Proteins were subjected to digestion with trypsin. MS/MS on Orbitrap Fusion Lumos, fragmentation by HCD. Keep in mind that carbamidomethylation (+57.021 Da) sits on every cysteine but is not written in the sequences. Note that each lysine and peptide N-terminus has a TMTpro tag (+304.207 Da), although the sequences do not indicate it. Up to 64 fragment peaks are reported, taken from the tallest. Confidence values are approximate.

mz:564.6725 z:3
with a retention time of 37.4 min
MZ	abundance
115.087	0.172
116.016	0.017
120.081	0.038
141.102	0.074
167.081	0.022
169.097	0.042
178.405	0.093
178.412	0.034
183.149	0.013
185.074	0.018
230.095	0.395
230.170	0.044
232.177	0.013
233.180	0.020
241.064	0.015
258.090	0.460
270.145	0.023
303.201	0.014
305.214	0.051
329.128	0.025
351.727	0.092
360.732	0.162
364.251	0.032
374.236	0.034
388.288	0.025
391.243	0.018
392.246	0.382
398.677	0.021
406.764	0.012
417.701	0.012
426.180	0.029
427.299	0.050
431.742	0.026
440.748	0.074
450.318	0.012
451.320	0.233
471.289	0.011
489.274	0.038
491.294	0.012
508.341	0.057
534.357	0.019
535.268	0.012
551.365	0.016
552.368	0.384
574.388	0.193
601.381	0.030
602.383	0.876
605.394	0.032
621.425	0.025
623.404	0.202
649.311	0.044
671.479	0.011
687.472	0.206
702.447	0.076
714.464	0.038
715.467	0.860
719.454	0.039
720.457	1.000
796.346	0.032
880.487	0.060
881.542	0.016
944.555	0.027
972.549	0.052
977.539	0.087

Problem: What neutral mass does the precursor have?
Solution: Multiplying (m/z − 1.00728) by 3 gives a neutral mass of 1690.996 Da.

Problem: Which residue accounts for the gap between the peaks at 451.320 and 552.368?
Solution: That is a gap of 101.048, so it matches threonine (T) (residue mass 101.048).

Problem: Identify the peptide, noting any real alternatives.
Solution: SPLLPCPATK (prob. 99%)

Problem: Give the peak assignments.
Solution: 451.32 y1, 552.37 y2, 623.40 y3, 720.46 y4, 360.73 y4++, 880.49 y5, 440.75 y5++, 977.54 y6, 489.27 y6++, 392.25 b1, 602.38 b3, 715.47 b4, 972.55 b6, 534.36 y2-H2O, 605.39 y3-H2O, 303.20 y3-H2O++, 702.45 y4-H2O, 351.73 y4-H2O++, 431.74 y5-H2O++, 471.29 b2-H2O, 364.25 a1, 574.39 a3, 687.47 a4, 944.56 a6, 141.10 int PA-CO, 169.10 int PA, 230.10 int PC-CO, 258.09 int PC, 270.15 int PAT, 329.13 int CPA, 426.18 int PCPA, 305.21 whole tag

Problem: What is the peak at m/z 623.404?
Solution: That's y3 at m/z 623.404, in other words the last 3 residues (ATK), charge 1+.